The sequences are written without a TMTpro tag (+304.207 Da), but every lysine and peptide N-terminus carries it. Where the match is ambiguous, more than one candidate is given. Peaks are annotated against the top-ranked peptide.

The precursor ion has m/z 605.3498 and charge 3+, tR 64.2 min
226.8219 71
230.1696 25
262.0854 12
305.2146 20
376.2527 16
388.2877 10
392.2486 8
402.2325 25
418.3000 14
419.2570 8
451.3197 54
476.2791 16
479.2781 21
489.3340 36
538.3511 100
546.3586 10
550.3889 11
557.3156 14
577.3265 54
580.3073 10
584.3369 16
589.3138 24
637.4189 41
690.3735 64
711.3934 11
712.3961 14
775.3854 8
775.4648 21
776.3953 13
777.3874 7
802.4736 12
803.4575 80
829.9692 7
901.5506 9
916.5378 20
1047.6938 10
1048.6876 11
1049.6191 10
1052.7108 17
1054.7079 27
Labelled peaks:
  262.0854 int(NM(+15.99))
  305.2146 intact tag
  392.2486 b(1)
  451.3197 y(1)
  479.2781 b(2)
  538.3511 y(2)
  637.4189 y(3)
  690.3735 b(5)
  775.4648 a(6)
  803.4575 b(6)
  916.5378 b(7)
Leading candidate: SSPGGLLNM(+15.99)VSK
Estimated confidence: very strong, 99%
Competing matches: none found
Formula: C66[13C]14H138N16[15N]4O24S
Theoretical neutral mass: 1813.0265 Da
Precursor mass error: +0.6 ppm
Cleavages seen: 8 of 11
Order taken from the database: P3-G5, N8-M9

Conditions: Protein cleavage by trypsin. Analysis was carried out on Orbitrap Fusion Lumos.